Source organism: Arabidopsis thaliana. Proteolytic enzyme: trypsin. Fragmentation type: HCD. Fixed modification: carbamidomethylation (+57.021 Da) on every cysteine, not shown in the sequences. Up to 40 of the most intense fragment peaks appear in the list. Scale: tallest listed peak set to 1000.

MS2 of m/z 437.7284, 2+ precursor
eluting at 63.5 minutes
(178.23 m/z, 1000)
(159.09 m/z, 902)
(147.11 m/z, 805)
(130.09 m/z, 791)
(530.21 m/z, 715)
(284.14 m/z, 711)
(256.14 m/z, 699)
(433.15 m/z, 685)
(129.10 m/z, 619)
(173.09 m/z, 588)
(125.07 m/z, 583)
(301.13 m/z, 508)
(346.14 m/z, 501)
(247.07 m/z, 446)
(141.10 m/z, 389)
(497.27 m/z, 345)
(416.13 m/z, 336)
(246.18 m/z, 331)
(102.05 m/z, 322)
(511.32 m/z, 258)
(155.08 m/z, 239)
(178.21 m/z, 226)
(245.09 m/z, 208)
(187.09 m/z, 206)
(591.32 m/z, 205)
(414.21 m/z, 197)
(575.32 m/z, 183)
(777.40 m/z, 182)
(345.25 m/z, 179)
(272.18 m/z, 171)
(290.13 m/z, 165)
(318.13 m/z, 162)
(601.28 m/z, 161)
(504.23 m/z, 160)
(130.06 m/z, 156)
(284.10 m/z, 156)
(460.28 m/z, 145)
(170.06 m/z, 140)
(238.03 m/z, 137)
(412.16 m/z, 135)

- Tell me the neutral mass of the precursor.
  Neutral mass: 873.442 Da; formula: (m/z − 1.00728) × 2.

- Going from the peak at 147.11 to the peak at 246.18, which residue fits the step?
  The step is 99.07; valine (V) has residue mass 99.07 and matches it.

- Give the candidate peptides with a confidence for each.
  PWMDVVK (very strong, 99%)

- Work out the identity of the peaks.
    147.11 y1
  246.18 y2
  345.25 y3
  460.28 y4
  591.32 y5
  777.40 y6
  284.14 b2
  530.21 b4
  129.10 y1-H2O
  130.09 y1-NH3
  256.14 a2
  346.14 internal MDV
  433.15 internal WMD
  159.09 imm. W

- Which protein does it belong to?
  WD repeat-containing protein PCN (PCN, Q8RXU6), residues 795 to 801; it is shared, with other genes numbering 1.

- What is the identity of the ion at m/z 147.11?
  Ion: y1. m/z: 147.11. Corresponds to the last residue (K), charge 1+.